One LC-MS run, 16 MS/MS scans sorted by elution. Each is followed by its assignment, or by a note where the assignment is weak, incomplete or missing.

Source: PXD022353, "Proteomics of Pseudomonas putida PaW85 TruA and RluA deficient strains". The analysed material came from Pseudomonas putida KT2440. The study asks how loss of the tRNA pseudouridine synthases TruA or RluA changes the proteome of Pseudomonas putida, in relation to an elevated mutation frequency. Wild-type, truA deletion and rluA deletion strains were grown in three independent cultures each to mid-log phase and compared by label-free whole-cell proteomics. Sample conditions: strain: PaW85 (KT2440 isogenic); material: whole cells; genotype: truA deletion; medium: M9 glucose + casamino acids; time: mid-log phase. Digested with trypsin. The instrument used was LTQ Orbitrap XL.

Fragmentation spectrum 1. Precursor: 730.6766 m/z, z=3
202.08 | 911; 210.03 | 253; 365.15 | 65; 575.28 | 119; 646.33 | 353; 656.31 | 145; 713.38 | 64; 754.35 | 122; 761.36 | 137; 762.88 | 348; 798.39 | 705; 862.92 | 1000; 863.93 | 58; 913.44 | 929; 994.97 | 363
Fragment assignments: y5+ (575.28), y6+ (646.33), y7+ (761.36), y13++ (656.31), y15++ (762.88), y16++ (798.39), y17++ (862.92), y18++ (913.44), y19++ (994.97), b2+ (202.08), b3+ (365.15)
Top hit: SNYTEAGRPPDVAADAGNTQR
Posterior probability: 0.90
Theoretical neutral mass: 2189.0097 Da
Intensity explained: 91%
Bond coverage: 9 of 20

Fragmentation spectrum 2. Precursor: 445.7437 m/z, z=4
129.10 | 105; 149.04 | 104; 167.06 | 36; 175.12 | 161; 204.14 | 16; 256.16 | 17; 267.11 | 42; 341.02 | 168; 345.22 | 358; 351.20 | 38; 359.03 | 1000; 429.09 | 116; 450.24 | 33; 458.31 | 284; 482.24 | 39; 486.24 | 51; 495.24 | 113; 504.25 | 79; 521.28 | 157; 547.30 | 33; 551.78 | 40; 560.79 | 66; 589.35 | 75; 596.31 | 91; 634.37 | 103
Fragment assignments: y1+ (175.12), y3+ (345.22), y4+ (458.31), y5+ (589.35), b2+ (267.11), b9++ (504.25), b10++ (560.79), b11++ (596.31), b9-H2O++ (495.24), b10-H2O++ (551.78)
Top hit: EHTVRPGETLAMLAVR
Posterior probability: 0.65
Not ruled out: EHTVRPGETLAMIAVR, probability 0.20
Mass alone cannot separate the I and L versions.

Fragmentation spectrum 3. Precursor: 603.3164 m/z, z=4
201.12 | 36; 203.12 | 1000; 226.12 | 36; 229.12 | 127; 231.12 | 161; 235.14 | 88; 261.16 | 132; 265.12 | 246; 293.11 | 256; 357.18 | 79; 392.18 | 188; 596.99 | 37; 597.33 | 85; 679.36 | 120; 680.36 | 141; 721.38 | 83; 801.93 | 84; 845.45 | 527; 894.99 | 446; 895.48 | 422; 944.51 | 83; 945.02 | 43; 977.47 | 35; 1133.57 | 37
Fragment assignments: y3+ (261.16), y9+ (977.47), y11+ (1133.57), y15++ (801.93), y16++ (845.45), y17++ (894.99), y17+++ (596.99), y18++ (944.51), b2+ (231.12), y13-NH3++ (679.36), a2+ (203.12), int SL (201.12), int VE (229.12), int EY-CO (265.12), int EY (293.11), int VEY (392.18)
Top hit: MVEYVVSLDKLGVHDVEHVGGK
Posterior probability: 0.90
Theoretical neutral mass: 2409.2362 Da
Intensity explained: 78%
Bond coverage: 8 of 21

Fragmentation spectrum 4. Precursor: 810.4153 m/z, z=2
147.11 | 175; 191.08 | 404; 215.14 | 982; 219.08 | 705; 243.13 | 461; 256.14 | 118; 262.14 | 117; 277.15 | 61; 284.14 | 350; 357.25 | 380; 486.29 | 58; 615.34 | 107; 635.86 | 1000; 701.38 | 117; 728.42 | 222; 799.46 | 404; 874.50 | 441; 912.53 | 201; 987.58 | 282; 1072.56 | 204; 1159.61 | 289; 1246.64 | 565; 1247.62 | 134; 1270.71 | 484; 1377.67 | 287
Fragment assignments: y1+ (147.11), y2+ (262.14), y8+ (874.50), y9+ (987.58), y11+ (1270.71), y11++ (635.86), y12++ (701.38), b2+ (219.08), a2+ (191.08), int PW-CO (256.14), int PW (284.14)
Top hit: SMMPWISANKIVDK
Posterior probability: 0.90
Theoretical neutral mass: 1618.8211 Da
Intensity explained: 49%
Bond coverage: 6 of 13

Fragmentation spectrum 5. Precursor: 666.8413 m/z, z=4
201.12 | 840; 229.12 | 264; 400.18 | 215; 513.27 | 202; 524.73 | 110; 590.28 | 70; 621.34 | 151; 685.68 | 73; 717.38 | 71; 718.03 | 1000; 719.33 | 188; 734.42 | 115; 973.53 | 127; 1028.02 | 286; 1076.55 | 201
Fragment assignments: y9+ (973.53), y13++ (717.38), y18++ (1028.02), y18+++ (685.68), y19++ (1076.55), y19+++ (718.03), b2+ (229.12), b4+ (400.18), b5+ (513.27), a2+ (201.12), int PPNLC(+57.02)H (719.33)
Top hit: DLGNLPPNLC(+57.02)HPSYLAEQAKELGK
Posterior probability: 0.90
Theoretical neutral mass: 2663.3377 Da
Intensity explained: 89%
Bond coverage: 6 of 23

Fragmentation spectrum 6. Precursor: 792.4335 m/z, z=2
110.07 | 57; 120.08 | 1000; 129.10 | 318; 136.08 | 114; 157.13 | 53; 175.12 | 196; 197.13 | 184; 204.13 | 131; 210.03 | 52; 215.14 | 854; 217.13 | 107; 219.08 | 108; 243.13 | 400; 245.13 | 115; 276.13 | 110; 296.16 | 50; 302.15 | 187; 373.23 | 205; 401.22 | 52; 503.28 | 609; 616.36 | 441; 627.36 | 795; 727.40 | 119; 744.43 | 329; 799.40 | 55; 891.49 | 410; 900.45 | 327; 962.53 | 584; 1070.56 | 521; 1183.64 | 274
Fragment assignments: y1+ (175.12), y5+ (627.36), y7+ (799.40), y8+ (900.45), y10+ (1070.56), y11+ (1183.64), b2+ (245.13), b3+ (302.15), b4+ (401.22), a2+ (217.13), a4+ (373.23)
Top hit: LMGVLGLTGDPQQVR
Posterior probability: 0.99
Theoretical neutral mass: 1582.8501 Da
Intensity explained: 32%
Bond coverage: 8 of 14

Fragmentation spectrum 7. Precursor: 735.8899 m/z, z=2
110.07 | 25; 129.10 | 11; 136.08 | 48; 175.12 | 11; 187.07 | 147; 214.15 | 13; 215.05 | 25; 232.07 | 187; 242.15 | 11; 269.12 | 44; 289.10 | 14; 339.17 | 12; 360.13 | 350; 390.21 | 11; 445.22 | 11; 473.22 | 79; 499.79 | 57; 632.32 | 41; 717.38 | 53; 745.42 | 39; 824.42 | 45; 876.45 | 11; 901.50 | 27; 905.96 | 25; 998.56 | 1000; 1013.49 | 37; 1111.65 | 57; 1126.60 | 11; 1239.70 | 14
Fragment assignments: y1+ (175.12), y4+ (390.21), y7+ (745.42), y9+ (901.50), y10+ (998.56), y10++ (499.79), y11+ (1111.65), y12+ (1239.70), b2+ (232.07), b3+ (360.13), b4+ (473.22), a4+ (445.22), int QL-CO (214.15), int QL (242.15), int C(+57.02)Q (289.10)
Top hit: AC(+57.02)QLPGVELLASGR
Posterior probability: 0.99
Theoretical neutral mass: 1469.7660 Da
Intensity explained: 78%
Bond coverage: 7 of 13

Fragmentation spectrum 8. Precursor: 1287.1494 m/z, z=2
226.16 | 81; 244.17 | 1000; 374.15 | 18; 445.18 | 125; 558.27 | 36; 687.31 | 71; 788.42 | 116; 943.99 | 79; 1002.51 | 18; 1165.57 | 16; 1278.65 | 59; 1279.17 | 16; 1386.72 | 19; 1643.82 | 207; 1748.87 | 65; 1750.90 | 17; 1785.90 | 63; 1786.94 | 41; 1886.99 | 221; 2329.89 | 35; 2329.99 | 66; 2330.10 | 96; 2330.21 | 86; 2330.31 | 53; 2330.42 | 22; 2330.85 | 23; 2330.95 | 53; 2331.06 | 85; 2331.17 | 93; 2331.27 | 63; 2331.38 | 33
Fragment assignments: y2+ (244.17), y8+ (788.42), y10+ (1002.51), y14+ (1386.72), y18+ (1886.99), y18++ (943.99), b3+ (374.15), b4+ (445.18), b5+ (558.27), b6+ (687.31), b16+ (1785.90), b22+ (2330.10), b22++ (1165.57), y2-H2O+ (226.16), precursor-NH3++ (1278.65)
Top hit: C(+57.02)VNALEPFQKGDIVVDGTSIADPK
Posterior probability: 0.90
Theoretical neutral mass: 2572.2843 Da
Intensity explained: 68%
Bond coverage: 8 of 23

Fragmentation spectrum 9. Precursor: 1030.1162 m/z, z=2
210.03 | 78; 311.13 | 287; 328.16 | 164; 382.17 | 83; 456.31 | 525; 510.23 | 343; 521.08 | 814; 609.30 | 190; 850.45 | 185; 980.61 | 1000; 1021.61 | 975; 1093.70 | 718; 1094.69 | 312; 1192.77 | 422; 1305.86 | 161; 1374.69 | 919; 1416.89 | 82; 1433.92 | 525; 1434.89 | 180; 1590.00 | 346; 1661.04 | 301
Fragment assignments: y4+ (456.31), y9+ (980.61), y10+ (1093.70), y11+ (1192.77), y12+ (1305.86), y13+ (1433.92), y15+ (1590.00), y16+ (1661.04), b3+ (328.16), y13-NH3+ (1416.89), b3-NH3+ (311.13), b4-NH3+ (382.17), b6-NH3+ (510.23), b7-NH3+ (609.30), b9-NH3+ (850.45), precursor-NH3++ (1021.61)
Top hit: QAQAAGVQLVIGPLEKPLVK
Posterior probability: 0.90
Theoretical neutral mass: 2058.2201 Da
Intensity explained: 73%
Bond coverage: 9 of 19

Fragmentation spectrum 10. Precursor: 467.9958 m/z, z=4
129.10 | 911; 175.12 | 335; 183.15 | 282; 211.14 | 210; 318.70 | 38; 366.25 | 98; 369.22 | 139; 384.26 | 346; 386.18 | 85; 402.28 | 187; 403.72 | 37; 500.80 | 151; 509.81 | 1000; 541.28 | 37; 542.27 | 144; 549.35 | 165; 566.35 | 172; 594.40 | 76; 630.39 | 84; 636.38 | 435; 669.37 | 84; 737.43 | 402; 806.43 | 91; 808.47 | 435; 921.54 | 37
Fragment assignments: y1+ (175.12), y5+ (669.37), y6+ (806.43), y6++ (403.72), y8++ (541.28), b3+ (386.18), b5+ (542.27)
Top hit: DRNVGFVFQHYALFR
Posterior probability: 0.90
Theoretical neutral mass: 1867.9482 Da
Intensity explained: 14%
Bond coverage: 6 of 14

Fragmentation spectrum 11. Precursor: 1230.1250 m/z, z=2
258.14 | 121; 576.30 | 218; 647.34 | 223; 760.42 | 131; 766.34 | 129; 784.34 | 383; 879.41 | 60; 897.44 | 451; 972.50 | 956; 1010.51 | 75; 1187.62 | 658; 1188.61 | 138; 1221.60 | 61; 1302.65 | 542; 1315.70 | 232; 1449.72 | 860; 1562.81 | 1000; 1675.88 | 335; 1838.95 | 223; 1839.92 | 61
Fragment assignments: y5+ (576.30), y6+ (647.34), y7+ (760.42), y9+ (972.50), y11+ (1187.62), y12+ (1302.65), y13+ (1449.72), y14+ (1562.81), y15+ (1675.88), y16+ (1838.95), b3+ (258.14), b7+ (784.34), b8+ (897.44), b9+ (1010.51), b7-H2O+ (766.34), b8-H2O+ (879.41), precursor-NH3++ (1221.60)
Top hit: GLSAYEYILFDSKPDIATAEQK
Posterior probability: 0.99
Theoretical neutral mass: 2458.2268 Da
Intensity explained: 94%
Bond coverage: 11 of 21

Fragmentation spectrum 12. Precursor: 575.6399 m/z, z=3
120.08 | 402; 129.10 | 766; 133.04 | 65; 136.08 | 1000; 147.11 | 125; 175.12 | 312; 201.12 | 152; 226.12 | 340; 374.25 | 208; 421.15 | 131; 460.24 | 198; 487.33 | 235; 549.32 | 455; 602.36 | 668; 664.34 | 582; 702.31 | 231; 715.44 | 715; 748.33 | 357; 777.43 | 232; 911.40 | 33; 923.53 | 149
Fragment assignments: y1+ (175.12), y3+ (374.25), y4+ (487.33), y5+ (602.36), y6+ (715.44), b3+ (421.15), b6+ (748.33), a1+ (133.04), immonium Y (136.08)
Top hit: C(+57.02)PYVIDYVIDLAKR
Posterior probability: 0.99
Theoretical neutral mass: 1723.8967 Da
Intensity explained: 50%
Bond coverage: 7 of 13

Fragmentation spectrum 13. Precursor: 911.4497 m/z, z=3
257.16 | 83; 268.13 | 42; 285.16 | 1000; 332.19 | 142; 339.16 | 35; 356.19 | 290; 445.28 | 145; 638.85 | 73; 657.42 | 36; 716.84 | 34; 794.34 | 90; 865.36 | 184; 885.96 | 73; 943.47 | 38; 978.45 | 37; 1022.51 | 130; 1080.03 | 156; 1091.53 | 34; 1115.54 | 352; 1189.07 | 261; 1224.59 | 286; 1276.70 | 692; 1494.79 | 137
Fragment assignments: y3+ (332.19), y4+ (445.28), y6+ (657.42), y12+ (1276.70), y12++ (638.85), y14+ (1494.79), y16++ (885.96), y17++ (943.47), y19++ (1022.51), y20++ (1080.03), y21++ (1115.54), y22++ (1189.07), y23++ (1224.59), b3+ (285.16), b4+ (356.19), b3-NH3+ (268.13), b4-NH3+ (339.16), a3+ (257.16)
Top hit: NGLAFADSADLYSMPQHAADVILGQK
Posterior probability: 0.90
Theoretical neutral mass: 2731.3276 Da
Intensity explained: 91%
Bond coverage: 12 of 25

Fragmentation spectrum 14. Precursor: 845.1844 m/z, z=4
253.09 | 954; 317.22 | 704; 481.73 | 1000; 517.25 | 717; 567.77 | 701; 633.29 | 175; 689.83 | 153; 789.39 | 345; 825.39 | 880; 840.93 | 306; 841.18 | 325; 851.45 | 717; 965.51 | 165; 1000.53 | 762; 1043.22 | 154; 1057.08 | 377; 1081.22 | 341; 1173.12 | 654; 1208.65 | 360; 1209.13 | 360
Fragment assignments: y3+ (317.22), y16++ (851.45), y19++ (1000.53), y20++ (1057.08), y22++ (1173.12), y23++ (1208.65), b2+ (253.09), b8+ (825.39), b9++ (481.73), b10++ (517.25), b11++ (567.77), b12++ (633.29), b13++ (689.83), b15++ (789.39), precursor-NH3++++ (840.93), precursor-NH3++++ M+1 (841.18)
Top hit: HDIMGSIAHATMLAQVGVLSDAERDTIIDGLK
Posterior probability: 0.90
Theoretical neutral mass: 3376.7119 Da
Intensity explained: 90%
Bond coverage: 10 of 31

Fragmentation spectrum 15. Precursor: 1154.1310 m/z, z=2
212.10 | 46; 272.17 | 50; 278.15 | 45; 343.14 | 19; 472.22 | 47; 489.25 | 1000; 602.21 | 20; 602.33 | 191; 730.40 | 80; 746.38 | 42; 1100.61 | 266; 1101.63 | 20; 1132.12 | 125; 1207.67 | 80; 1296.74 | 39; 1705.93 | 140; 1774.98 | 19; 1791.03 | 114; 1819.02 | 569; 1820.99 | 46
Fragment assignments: y2+ (278.15), y4+ (489.25), y5+ (602.33), y10+ (1207.67), b6+ (746.38), b9+ (1100.61), b11+ (1296.74), b12++ (730.40), b14+ (1705.93), b15+ (1819.02), y4-NH3+ (472.22), int PN (212.10), int PNM (343.14)
Top hit: TPYRIDILQPVYFVLPNMK
Posterior probability: 0.90
Theoretical neutral mass: 2306.2497 Da
Intensity explained: 87%
Bond coverage: 7 of 18

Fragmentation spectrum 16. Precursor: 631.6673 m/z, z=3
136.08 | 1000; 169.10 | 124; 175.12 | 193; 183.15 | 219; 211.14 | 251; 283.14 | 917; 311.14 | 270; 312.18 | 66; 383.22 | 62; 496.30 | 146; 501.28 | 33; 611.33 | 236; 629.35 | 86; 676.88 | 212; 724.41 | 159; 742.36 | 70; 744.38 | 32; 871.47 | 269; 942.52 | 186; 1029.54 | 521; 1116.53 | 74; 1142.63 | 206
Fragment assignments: y1+ (175.12), y2+ (312.18), y3+ (383.22), y4+ (496.30), y5+ (611.33), y6+ (724.41), y7+ (871.47), y8+ (942.52), y9+ (1029.54), y10+ (1142.63), y12++ (676.88), b2+ (311.14), a2+ (283.14), int PL-CO (183.15), int PL (211.14), immonium Y (136.08)
Top hit: YFETPLLSAFIDLAHR
Posterior probability: 0.95
Theoretical neutral mass: 1891.9832 Da
Intensity explained: 92%
Bond coverage: 12 of 15